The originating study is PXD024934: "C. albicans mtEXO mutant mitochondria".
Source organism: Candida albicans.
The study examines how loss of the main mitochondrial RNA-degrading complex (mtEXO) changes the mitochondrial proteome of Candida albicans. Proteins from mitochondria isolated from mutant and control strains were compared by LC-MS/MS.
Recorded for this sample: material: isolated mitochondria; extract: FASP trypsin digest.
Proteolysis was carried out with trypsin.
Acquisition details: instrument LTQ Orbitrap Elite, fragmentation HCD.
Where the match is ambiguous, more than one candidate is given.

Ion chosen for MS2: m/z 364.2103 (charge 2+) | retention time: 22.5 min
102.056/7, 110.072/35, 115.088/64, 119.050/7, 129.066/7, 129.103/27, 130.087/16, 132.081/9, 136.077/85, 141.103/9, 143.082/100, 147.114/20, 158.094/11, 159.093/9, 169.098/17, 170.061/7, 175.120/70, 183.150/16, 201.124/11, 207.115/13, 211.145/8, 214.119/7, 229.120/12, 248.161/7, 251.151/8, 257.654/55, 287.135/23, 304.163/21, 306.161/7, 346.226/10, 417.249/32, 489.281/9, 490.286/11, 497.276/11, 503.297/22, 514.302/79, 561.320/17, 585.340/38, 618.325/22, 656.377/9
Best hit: AAAPIER
Reliability: 99%
Modifications: none
Monoisotopic mass: 726.4024 Da
Precursor mass error: +5.0 ppm
Share of listed intensity explained: 61%
Cleavages seen: 6 of 6
Protein: ADP/ATP translocase (PET9, Q5A516)
Taxon: Candida albicans
Observed mass: 726.406 Da
Termini: one end was not made by the enzyme
Fragment matches: y1 (175.120) | y2 (304.163) | y3 (417.249) | y4 (514.302) | y4++ (257.654) | y5 (585.340) | y6 (656.377) | b2 (143.082) | b3 (214.119) | y1-NH3 (158.094) | y2-NH3 (287.135) | y4-NH3 (497.276) | a2 (115.088) | int AP-CO (141.103) | int AP (169.098) | int PI-CO (183.150) | int PI (211.145) | imm E (102.056)